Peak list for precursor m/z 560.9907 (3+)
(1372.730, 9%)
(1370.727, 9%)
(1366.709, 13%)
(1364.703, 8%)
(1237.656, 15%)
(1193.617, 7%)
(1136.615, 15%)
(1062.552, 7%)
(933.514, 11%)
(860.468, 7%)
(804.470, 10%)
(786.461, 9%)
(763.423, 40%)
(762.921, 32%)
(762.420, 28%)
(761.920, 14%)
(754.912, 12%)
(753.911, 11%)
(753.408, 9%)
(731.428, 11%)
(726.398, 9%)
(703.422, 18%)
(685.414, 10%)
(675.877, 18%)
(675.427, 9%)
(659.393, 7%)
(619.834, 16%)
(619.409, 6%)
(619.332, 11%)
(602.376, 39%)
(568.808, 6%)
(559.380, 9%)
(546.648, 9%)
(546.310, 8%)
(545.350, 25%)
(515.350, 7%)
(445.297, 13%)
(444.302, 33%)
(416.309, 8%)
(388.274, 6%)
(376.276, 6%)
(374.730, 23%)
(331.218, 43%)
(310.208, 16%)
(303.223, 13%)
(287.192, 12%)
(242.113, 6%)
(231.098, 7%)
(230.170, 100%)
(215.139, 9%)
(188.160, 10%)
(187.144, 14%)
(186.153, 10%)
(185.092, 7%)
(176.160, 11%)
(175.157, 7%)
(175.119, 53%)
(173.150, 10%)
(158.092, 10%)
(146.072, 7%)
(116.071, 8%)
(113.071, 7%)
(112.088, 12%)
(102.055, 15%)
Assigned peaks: 175.12 = y1 +R | 619.41 = y3 +SK(tmt) | 310.21 = y3^2+ | 374.73 = y4^2+ +E | 1136.62 = y8 | 568.81 = y8^2+ | 1237.66 = y9 +T | 619.33 = y9^2+ | 675.88 = y10^2+ +L | 331.22 = b1 +(tmt)-T | 444.30 = b2 +L | 545.35 = b3 +T | 602.38 = b4 +G | 703.42 = b5 +T | 804.47 = b6 +T | 933.51 = b7 +E | 1062.55 = b8 +E | 158.09 = y1-NH3 | 515.35 = y2-NH3 | 731.43 = y4-NH3 | 860.47 = y5-NH3 | 685.41 = b5-H2O | 786.46 = b6-H2O | 303.22 = a1 | 416.31 = a2 | 675.43 = a5 | 187.14 = LT-CO internal | 215.14 = LT internal | 231.10 = TE internal | 445.30 = SK(tmt) internal | 102.06 = immonium E | 112.09 = immonium R-NH3 | 230.17 = whole tag | 619.83 = y9^2+ isotope
Best candidate: (tmt)-TLTGTTEESK(tmt)R [99%]
Mods: a TMT 6/10/11-plex tag on the N-terminus and a TMT 6/10/11-plex tag on K10
Molecular formula: C65[13C]8H127N17[15N]2O25
Explained intensity: 64%
Bond coverage: 9 of 10
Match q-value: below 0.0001
Source protein: Collagen, type VI, alpha 3 (Col6a3, J3QQ16)
Location: 218-228
Organism: Mus musculus
Neutral mass: 1679.950 Da
Order not shown by the fragments: S9-K10

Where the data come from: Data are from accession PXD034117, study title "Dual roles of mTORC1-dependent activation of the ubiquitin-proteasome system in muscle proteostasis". Sample organism: Mus musculus. Experimental condition: material: skeletal muscle. Proteins were proteolysed with trypsin. Mass spectrometer used: Q Exactive HF.